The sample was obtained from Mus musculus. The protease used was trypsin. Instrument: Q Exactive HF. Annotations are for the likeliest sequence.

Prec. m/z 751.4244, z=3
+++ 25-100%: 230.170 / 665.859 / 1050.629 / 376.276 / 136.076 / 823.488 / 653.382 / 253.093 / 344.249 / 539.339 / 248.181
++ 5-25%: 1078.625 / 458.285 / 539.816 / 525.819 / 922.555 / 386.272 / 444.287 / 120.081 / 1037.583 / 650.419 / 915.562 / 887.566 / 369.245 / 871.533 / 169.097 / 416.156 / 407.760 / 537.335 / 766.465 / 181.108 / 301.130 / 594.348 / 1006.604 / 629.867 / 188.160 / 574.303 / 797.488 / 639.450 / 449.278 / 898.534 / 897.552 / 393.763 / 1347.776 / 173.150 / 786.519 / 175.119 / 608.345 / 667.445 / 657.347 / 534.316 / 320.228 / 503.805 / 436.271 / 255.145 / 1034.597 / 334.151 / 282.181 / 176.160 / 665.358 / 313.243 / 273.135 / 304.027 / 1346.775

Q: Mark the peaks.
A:
* 376.276 = y(1)
* 539.339 = y(2)
* 653.382 = y(3)
* 766.465 = y(4)
* 823.488 = y(5)
* 922.555 = y(6)
* 1037.583 = y(7)
* 386.272 = b(1)
* 667.445 = b(4)
* 407.760 = b(5)++
* 915.562 = b(6)
* 458.285 = b(6)++
* 1078.625 = b(7)
* 539.816 = b(7)++
* 608.345 = b(8)++
* 665.859 = b(9)++
* 537.335 = b(3)-NH3
* 650.419 = b(4)-NH3
* 797.488 = b(5)-NH3
* 897.552 = b(6)-H2O
* 898.534 = b(6)-NH3
* 449.278 = b(6)-H2O++
* 657.347 = b(9)-NH3++
* 639.450 = a(4)
* 887.566 = a(6)
* 1050.629 = a(7)
* 169.097 = int. PA
* 253.093 = int. HD
* 273.135 = int. YH-CO
* 282.181 = int. PAI
* 301.130 = int. YH
* 416.156 = int. YHD
* 120.081 = immonium F
* 136.076 = immonium Y
* 230.170 = cleaved tag

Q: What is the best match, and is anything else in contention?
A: [TMT6plex]-RPAIFTYHDVGLNYK[TMT6plex]
Estimated confidence: 0.99

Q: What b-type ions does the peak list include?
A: b1, b4, b5, b6, b7, b8 and b9.

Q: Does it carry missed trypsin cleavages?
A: Count: 0.

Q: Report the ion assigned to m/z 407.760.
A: What appears at m/z 407.760 is b(5)++, namely the first 5 residues (RPAIF), charge 2+.

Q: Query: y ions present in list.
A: y1, y2, y3, y4, y5, y6 and y7.